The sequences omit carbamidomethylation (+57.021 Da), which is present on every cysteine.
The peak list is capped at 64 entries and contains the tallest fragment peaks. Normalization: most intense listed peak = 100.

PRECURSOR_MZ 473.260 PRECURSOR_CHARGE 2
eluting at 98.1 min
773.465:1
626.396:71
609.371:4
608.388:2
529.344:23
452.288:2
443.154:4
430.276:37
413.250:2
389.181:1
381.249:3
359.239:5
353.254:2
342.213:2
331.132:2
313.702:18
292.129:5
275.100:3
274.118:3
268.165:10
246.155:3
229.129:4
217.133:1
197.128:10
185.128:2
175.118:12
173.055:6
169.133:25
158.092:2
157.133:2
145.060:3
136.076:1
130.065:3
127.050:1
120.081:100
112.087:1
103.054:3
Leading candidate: N(deam)GFPVALAR (0.98)
Modifications: deamidation on N1
Elemental formula: C43H68N12O12
Calculated mass: 944.5080 Da
Intensity explained: 93%
Bond coverage: 7 of 8
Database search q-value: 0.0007
Measured neutral mass: 944.505 Da
Order not shown by the fragments: N1-G2
Interpreted peaks: 120.081 imm(F), 626.396 y6, 430.276 y4, 169.133 internal PV-CO, 529.344 y5, 313.702 y6++, 175.118 y1, 197.128 internal PV, 268.165 internal PVA, 173.055 b2, 359.239 y3, 292.129 a3, 229.129 y2-NH3, 609.371 y6-NH3, 145.060 a2, 246.155 y2, 381.249 internal PVAL, 158.092 y1-NH3, 185.128 internal AL, 413.250 y4-NH3, 342.213 y3-NH3, 452.288 internal PVALA, 157.133 internal AL-CO, 773.465 y7, 112.087 imm(R-NH3)

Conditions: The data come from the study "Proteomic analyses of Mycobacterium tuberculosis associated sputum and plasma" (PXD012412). Species in the dataset: Mycobacterium tuberculosis and Homo sapiens. Conditions of this sample: extract: FASP tryptic digest. Digested with trypsin. The instrument in this experiment was Q Exactive; ions were fragmented by HCD.